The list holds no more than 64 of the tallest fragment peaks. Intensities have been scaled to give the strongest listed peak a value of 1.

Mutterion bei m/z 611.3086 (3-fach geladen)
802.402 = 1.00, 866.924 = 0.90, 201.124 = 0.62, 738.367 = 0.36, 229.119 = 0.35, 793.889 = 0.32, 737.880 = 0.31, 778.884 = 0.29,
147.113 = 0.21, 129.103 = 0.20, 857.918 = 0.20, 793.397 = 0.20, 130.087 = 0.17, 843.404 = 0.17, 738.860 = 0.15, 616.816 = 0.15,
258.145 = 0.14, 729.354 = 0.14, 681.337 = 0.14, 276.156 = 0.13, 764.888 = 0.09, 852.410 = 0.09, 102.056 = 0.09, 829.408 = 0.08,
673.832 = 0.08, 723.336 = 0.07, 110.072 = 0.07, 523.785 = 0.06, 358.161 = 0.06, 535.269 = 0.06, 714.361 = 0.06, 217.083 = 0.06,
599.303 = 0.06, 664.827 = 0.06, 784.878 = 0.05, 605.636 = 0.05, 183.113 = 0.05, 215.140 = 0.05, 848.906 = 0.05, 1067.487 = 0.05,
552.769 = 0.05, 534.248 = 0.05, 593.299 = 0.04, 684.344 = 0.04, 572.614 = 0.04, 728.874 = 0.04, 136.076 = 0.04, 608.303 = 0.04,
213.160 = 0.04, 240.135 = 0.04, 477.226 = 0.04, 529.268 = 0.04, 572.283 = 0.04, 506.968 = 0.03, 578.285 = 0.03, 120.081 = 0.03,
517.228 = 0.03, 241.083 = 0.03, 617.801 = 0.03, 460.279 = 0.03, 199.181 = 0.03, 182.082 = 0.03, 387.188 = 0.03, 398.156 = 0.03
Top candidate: VEELEGERSRLEEEK (almost certain)
Error: +4.4 ppm; Intensity explained: 73%; Protein match: Mitotic spindle assembly checkpoint protein MAD1 (MAD1L1, Q9Y6D9); Location: 505-519; Taxon: Homo sapiens; Observed mass: 1830.904 Da; Order taken from the database: G6-E7, R8-R10, L11-E12
Ion assignments:
802.402 = 1.00 y13++, 866.924 = 0.90 y14++, 201.124 = 0.62 a2, 738.367 = 0.36 ?, 229.119 = 0.35 b2, 793.889 = 0.32 y13-NH3++, 737.880 = 0.31 y12++, 778.884 = 0.29 b13++,
147.113 = 0.21 y1, 129.103 = 0.20 y1-H2O, 857.918 = 0.20 y14-H2O++, 793.397 = 0.20 y13-H2O++, 130.087 = 0.17 y1-NH3, 843.404 = 0.17 b14++, 738.860 = 0.15 ?, 616.816 = 0.15 y10++,
258.145 = 0.14 y2-H2O, 729.354 = 0.14 ?, 681.337 = 0.14 y11++, 276.156 = 0.13 y2, 764.888 = 0.09 ?, 852.410 = 0.09 ?, 102.056 = 0.09 imm E, 829.408 = 0.08 ?,
673.832 = 0.08 ?, 723.336 = 0.07 ?, 110.072 = 0.07 ?, 523.785 = 0.06 y8++, 358.161 = 0.06 b3, 535.269 = 0.06 y13+++, 714.361 = 0.06 b12++, 217.083 = 0.06 ?,
599.303 = 0.06 ?, 664.827 = 0.06 ?, 784.878 = 0.05 ?, 605.636 = 0.05 p-NH3+++, 183.113 = 0.05 ?, 215.140 = 0.05 ?, 848.906 = 0.05 ?, 1067.487 = 0.05 ?,
552.769 = 0.05 ?, 534.248 = 0.05 ?, 593.299 = 0.04 b10++, 684.344 = 0.04 ?, 572.614 = 0.04 ?, 728.874 = 0.04 y12-H2O++, 136.076 = 0.04 ?, 608.303 = 0.04 y10-NH3++,
213.160 = 0.04 ?, 240.135 = 0.04 ?, 477.226 = 0.04 ?, 529.268 = 0.04 ?, 572.283 = 0.04 ?, 506.968 = 0.03 ?, 578.285 = 0.03 y14+++, 120.081 = 0.03 ?,
517.228 = 0.03 ?, 241.083 = 0.03 ?, 617.801 = 0.03 ?, 460.279 = 0.03 ?, 199.181 = 0.03 ?, 182.082 = 0.03 ?, 387.188 = 0.03 y3-H2O, 398.156 = 0.03 ?

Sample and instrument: Sample species: Homo sapiens. Experimental condition: method: Q Exactive, LC-MS/MS. The proteins were cleaved with trypsin. Fragmented using HCD.